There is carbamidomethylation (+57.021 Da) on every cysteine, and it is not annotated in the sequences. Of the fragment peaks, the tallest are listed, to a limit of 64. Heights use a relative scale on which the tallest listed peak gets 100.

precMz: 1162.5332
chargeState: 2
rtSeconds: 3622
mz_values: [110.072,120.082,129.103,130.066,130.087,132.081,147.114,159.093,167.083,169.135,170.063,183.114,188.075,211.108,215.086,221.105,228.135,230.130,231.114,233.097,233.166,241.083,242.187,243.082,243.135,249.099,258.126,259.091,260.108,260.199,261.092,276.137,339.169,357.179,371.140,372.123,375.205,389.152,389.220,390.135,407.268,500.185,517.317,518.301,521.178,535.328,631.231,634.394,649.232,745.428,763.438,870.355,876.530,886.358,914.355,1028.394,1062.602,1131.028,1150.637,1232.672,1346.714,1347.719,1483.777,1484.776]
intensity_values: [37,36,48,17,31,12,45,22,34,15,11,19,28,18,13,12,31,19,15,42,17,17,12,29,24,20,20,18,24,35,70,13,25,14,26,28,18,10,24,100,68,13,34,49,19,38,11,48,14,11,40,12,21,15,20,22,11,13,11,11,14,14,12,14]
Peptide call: MEEMQQHNM[Oxidation]SWIEVQFLK
Conf.: high
Formula: C101H154N26O31S3
Monoisotopic mass: 2323.0435 Da
Precursor error: +3.6 ppm
Explained intensity: 78%
Bond coverage: 14 of 17
Taxon: Homo sapiens
Stretches of unproven order: M1-E2, Q6-H7, M9-S10
Interpreted peaks: 390.135 [b3] | 261.092 [b2] | 407.268 [y3] | 518.301 [y4-NH3] | 129.103 [y1-H2O] | 634.394 [y5] | 147.114 [y1] | 233.097 [a2] | 763.438 [y6] | 535.328 [y4] | 110.072 [Imm-H] | 120.082 [Imm-F] | 260.199 [y2] | 517.317 [y4-H2O] | 228.135 [internal-VQ] | 130.087 [y1-NH3] | 243.082 [b2-H2O] | 372.123 [b3-H2O] | 371.140 [internal-EMQ-H2O] | 339.169 [internal-EVQ-H2O] | 243.135 [internal-IE] | 389.220 [internal-QFL] | 260.108 [internal-MQ] | 1028.394 [b8] | 159.093 [Imm-W] | 876.530 [y7] | 914.355 [b7] | 521.178 [b4] | 375.205 [internal-VQF] | 886.358 [a7] | 357.179 [internal-EVQ] | 1347.719 [y11-CH4SO iso1] | 1346.714 [y11-CH4SO] | 649.232 [b5] | 1484.776 [y12-CH4SO iso1] | 276.137 [internal-QF] | 242.187 [y2-H2O] | 1483.777 [y12-CH4SO] | 1232.672 [y10-CH4SO] | 1062.602 [y8] | 631.231 [b5-H2O] | 745.428 [y6-H2O] | 389.152 [internal-EMQ]

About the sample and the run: The sample material stems from Homo sapiens. The proteins underwent trypsin digestion. The data were collected using HCD fragmentation.